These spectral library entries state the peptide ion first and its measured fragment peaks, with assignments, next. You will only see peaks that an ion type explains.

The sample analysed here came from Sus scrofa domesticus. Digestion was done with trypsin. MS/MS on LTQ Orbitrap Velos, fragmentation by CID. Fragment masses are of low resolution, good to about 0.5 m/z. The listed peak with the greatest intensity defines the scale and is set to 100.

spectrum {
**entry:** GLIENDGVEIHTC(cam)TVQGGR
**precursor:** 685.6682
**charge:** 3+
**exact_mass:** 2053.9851
mass/charge, relative abundance, label
256.17, 25, a3
284.26, 4, b3
289.32, 2, y3
413.31, 6, b4
508.48, 2, y9++
555.91, 3, y10-H2O++
564.80, 3, y10++
629.42, 7, y11++
707.71, 8, y13++
765.06, 9, y14++
822.19, 20, y15++
877.75, 21, y16-H2O++
886.64, 100, y16++
943.13, 9, y17++
}
Confidence: 0.99